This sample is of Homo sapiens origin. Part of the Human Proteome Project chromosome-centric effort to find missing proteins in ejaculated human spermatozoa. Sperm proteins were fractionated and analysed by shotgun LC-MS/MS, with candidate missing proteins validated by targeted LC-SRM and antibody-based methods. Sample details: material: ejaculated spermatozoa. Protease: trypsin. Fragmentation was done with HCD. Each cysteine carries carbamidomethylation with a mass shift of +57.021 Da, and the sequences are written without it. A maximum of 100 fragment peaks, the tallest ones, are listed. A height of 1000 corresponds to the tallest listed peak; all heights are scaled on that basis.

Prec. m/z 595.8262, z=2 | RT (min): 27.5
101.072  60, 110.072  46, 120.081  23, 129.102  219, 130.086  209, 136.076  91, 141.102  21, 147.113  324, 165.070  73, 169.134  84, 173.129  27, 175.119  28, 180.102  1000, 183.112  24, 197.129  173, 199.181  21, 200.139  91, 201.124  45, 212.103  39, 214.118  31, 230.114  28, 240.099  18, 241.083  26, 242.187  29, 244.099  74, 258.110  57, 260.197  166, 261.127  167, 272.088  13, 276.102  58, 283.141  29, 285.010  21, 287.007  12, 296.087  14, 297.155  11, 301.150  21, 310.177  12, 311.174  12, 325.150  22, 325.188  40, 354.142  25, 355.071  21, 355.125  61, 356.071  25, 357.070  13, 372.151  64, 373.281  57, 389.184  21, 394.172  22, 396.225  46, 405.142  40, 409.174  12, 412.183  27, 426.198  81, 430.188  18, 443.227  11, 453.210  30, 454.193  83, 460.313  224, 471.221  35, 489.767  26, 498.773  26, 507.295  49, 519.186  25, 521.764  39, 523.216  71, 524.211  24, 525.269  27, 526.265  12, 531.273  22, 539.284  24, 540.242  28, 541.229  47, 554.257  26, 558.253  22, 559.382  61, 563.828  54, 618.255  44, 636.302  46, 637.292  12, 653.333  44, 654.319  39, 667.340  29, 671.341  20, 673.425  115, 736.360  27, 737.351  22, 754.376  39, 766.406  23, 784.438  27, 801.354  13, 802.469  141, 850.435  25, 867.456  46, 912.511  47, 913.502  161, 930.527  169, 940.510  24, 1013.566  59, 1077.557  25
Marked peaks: 147.113 is y1+; 260.197 is y2+; 373.281 is y3+; 460.313 is y4+; 559.382 is y5+; 673.425 is y6+; 802.469 is y7+; 930.527 is y8+; 1077.557 is y9+; 539.284 is y9++; 261.127 is b2+; 389.184 is b3+; 129.102 is y1-H2O+; 130.086 is y1-NH3+; 242.187 is y2-H2O+; 912.511 is y8-H2O+; 913.502 is y8-NH3+; 1013.566 is y9-CH4SO+; 197.129 is b2-CH4SO+; 325.188 is b3-CH4SO+; 667.340 is b6-CH4SO+; 754.376 is b7-CH4SO+; 867.456 is b8-CH4SO+; 563.828 is prec-CH4SO++; 283.141 is internal-NVS-H2O; 301.150 is internal-NVS; 354.142 is internal-QEN-H2O; 372.151 is internal-QEN; 405.142 is internal-M(ox)QE; 471.221 is internal-QENV; 519.186 is internal-M(ox)QEN; 101.072 is immonium Q
Candidate: IM(ox)QENVSLIK, probability 99%
Calculated monoisotopic mass: 1189.6377 Da; Precursor mass error: +0.2 ppm; Intensity explained: 47%; Bonds covered: 9 of 9; Species: Homo sapiens